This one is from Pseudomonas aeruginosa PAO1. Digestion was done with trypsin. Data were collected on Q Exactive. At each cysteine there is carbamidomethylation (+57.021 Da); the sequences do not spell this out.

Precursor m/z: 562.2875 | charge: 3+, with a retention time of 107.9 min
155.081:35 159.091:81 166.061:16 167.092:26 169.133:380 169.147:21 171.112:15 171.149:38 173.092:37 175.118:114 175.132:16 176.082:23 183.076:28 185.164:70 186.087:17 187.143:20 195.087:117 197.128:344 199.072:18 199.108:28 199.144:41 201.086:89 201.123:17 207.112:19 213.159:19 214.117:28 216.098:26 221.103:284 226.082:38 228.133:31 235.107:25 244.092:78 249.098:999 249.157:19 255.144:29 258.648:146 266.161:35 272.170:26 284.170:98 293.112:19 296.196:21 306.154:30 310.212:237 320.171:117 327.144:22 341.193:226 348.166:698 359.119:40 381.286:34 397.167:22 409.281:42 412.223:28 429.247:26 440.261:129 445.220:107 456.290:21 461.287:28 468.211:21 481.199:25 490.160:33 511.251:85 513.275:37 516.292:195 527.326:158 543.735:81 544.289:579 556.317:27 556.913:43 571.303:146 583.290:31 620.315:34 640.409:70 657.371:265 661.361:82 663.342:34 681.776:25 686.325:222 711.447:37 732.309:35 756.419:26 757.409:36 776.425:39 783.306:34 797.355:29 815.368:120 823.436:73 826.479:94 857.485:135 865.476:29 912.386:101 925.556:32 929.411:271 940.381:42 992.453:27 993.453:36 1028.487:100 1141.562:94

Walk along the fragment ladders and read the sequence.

The precursor at m/z 562.2875 with charge 3+ has a neutral mass of 1683.841 Da.

y-ion series, C-terminus onward, starting at 19.018 (water plus a proton):
y2 284.170: +265.152 = a gap that fits H + K (order open)
y3 341.193: +57.023 = G
y4 440.261: +99.068 = V
y5 571.303: +131.042 = M
y6 686.325: +115.022 = D
y7 815.368: +129.043 = E
y8 929.411: +114.043 = N
y9 1028.487: +99.076 = V
y10 1141.562: +113.075 = L/I
Going from the last y ion to the whole peptide (MH+): 543.29 = unidentified residues

b ions in order from the N-terminus, measured from a proton (1.007):
b2 249.098: +248.091 = a gap that fits M(+15.99) + T (order open)
b3 348.166: +99.068 = V
b4 445.220: +97.054 = P
b5 544.289: +99.069 = V
b6 657.371: +113.082 = L/I

Result: {248.091}VPVLVNEDMVG{265.152}, incomplete where a mass is shown. Read L as L or I.

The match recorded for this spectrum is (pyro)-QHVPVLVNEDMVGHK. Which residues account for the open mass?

- (pyro)-QH: calculated 248.091, observed 248.091
- HK: calculated 265.154, observed 265.152
Total: 1683.840 Da calculated, 1683.841 Da from the precursor.

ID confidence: very high, 99%
Fragment assignments: 284.17 [y2]; 341.19 [y3]; 440.26 [y4]; 571.30 [y5]; 686.33 [y6]; 815.37 [y7]; 929.41 [y8]; 1028.49 [y9]; 1141.56 [y10]; 249.10 [b2]; 348.17 [b3]; 445.22 [b4]; 544.29 [b5]; 657.37 [b6]; 266.16 [y2-H2O]; 797.36 [y7-H2O]; 912.39 [y8-NH3]; 221.10 [a2]; 320.17 [a3]; 516.29 [a5]; 167.09 [int. GH-CO]; 169.13 [int. VP-CO]; 185.16 [int. VL-CO]; 195.09 [int. GH]; 197.13 [int. VP]; 213.16 [int. VL]; 214.12 [int. VN]; 216.10 [int. NE-CO]; 226.08 [int. NE-H2O]; 244.09 [int. NE]; 296.20 [int. VPV]; 310.21 [int. PVL]; 359.12 [int. NED]; 409.28 [int. VPVL]; 490.16 [int. NEDM]